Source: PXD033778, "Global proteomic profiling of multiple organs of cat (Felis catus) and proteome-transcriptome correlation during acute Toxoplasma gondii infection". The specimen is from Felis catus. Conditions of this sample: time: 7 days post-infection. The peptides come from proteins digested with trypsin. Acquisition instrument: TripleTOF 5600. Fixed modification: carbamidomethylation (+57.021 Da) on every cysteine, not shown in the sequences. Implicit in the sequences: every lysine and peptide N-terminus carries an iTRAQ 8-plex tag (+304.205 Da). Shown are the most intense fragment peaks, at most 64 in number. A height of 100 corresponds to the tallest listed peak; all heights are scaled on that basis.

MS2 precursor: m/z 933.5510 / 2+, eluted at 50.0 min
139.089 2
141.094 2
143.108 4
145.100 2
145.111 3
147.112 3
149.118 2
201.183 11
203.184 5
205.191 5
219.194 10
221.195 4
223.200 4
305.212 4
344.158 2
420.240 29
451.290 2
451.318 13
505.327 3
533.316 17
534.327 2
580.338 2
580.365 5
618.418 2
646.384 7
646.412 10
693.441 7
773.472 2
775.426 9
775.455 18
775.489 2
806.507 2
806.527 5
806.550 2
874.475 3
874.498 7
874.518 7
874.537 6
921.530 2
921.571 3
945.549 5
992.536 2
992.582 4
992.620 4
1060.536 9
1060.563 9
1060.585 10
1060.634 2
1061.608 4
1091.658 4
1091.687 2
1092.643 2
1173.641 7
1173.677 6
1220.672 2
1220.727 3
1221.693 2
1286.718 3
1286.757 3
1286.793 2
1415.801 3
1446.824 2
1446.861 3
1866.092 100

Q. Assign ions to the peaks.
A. 451.32 = y1; 580.37 = y2; 693.44 = y3; 806.53 = y4; 921.57 = y5; 992.58 = y6; 1091.66 = y7; 1220.73 = y8; 1446.86 = y10; 420.24 = b1; 533.32 = b2; 646.41 = b3; 775.46 = b4; 874.52 = b5; 945.55 = b6; 1060.59 = b7; 1173.68 = b8; 1286.76 = b9; 1415.80 = b10; 505.33 = a2; 618.42 = a3; 305.21 = intact tag

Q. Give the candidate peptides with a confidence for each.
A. DLLEVADILEK
ID confidence: near certain
Could also be: none

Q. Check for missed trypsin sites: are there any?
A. No, none.

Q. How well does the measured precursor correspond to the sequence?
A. Calculation gives m/z 933.5558, hence an error of -5.2 ppm.